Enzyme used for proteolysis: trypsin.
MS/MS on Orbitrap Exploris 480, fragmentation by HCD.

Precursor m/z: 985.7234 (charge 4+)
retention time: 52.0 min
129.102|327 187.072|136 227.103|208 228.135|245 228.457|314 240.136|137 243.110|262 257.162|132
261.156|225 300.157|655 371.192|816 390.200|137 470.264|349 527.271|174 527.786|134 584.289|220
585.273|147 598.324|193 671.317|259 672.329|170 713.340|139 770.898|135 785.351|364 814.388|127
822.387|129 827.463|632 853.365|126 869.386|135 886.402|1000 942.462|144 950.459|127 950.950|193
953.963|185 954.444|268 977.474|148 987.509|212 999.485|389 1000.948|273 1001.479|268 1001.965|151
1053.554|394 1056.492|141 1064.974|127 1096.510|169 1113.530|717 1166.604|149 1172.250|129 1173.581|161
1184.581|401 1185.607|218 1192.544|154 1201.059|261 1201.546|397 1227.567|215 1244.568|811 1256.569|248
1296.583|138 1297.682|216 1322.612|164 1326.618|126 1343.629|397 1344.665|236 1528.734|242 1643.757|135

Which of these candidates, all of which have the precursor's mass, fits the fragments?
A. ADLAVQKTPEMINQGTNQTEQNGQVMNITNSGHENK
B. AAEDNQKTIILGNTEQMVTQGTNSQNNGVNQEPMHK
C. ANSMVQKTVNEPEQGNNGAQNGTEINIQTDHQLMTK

A
Matched ions (b and y): 24 for A, 0 for B and 1 for C.

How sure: 0.99
Peak labels: y1-H2O 129.102, b2 187.072, internal PE 227.103, internal VQ 228.135, internal NQ 243.110, internal QK 257.162, y2 261.156, b3 300.157, b4 371.192, y3 390.200, b5 470.264, y5 584.289, internal PEMIN 585.273, b6 598.324, y6 671.317, y12²⁺ 672.329, y7 785.351, b8 827.463, y8-NH3 869.386, y8 886.402, y9 999.485, y18²⁺ 1000.948, b10 1053.554, y19-NH3²⁺ 1056.492, y19²⁺ 1064.974, y10-NH3 1096.510, y10 1113.530, b11-H2O 1166.604, b11 1184.581, y22-NH3²⁺ 1192.544, y22²⁺ 1201.059, y11 1244.568, y23-NH3²⁺ 1256.569, b12 1297.682, y12-NH3 1326.618, y12 1343.629, y14 1528.734